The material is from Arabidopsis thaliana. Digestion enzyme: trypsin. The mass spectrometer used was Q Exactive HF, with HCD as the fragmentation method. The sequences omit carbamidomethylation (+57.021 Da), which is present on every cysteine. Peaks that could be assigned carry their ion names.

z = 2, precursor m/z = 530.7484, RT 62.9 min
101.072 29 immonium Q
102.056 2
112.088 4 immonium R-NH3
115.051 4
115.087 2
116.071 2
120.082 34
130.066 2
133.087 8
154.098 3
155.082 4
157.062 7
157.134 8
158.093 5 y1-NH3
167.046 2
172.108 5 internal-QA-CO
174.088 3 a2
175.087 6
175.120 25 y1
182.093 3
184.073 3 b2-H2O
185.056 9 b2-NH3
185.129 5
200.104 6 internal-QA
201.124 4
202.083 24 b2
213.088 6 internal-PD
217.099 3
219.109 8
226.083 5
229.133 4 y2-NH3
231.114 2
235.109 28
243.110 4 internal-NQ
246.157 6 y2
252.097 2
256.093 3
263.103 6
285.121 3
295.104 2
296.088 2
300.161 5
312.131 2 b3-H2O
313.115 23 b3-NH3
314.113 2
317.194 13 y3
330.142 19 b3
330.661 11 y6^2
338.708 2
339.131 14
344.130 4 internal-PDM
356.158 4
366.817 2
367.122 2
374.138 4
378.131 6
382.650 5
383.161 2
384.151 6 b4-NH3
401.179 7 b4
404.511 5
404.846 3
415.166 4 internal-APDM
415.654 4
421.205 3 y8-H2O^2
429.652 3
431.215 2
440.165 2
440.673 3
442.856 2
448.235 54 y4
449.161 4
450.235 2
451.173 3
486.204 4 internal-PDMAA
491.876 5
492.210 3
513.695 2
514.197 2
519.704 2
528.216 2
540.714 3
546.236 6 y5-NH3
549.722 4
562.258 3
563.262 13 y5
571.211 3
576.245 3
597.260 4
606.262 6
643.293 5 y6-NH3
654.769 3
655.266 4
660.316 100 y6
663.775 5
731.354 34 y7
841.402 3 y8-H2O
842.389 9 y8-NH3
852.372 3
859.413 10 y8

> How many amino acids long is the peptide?
It has 10 residues.

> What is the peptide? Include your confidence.
SNQAPDMAAR
Confidence: 0.99

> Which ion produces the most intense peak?
It is y6 at m/z 660.316: the last 6 residues (PDMAAR), charge 1+.